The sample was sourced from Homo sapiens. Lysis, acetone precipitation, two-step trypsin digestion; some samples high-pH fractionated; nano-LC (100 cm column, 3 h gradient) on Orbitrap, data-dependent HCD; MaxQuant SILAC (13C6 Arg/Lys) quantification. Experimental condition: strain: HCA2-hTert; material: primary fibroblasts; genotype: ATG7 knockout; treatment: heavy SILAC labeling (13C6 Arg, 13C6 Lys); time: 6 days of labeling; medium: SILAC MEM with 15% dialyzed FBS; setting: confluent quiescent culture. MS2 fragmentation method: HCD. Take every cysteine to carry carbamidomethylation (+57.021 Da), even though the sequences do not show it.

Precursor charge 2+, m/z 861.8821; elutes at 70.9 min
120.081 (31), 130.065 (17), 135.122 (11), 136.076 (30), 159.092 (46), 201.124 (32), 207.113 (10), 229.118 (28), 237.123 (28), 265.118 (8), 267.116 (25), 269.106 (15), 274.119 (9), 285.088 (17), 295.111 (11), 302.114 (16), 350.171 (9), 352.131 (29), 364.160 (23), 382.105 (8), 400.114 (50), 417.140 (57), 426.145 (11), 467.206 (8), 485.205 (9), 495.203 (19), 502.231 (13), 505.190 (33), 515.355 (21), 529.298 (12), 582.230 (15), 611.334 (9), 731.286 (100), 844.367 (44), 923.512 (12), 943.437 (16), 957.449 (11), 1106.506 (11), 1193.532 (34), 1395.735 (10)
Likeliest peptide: WDDISYVLPEHMSM
Estimated probability: 99%
Molecular formula: C77H111N17O24S2; Calculated monoisotopic mass: 1721.7429 Da; Precursor mass error: +3.9 ppm; Intensity explained: 60%; Bonds covered: 8 of 13; Protein: ATP-citrate synthase (ACLY, P53396); Organism: Homo sapiens; Stretches of unproven order: W1-D2, P9-E10, H11-M14
Matched peaks: 136.076 = imm. Y; 159.092 = imm. W; 201.124 = int(IS); 229.118 = int(DI); 269.106 = int(HM); 274.119 = a2; 302.114 = b2; 350.171 = int(SYV); 364.160 = int(PEH); 417.140 = b3; 495.203 = int(PEHM); 505.190 = y4; 582.230 = int(PEHMS); 731.286 = y6; 844.367 = y7; 943.437 = y8; 1106.506 = y9; 1193.532 = y10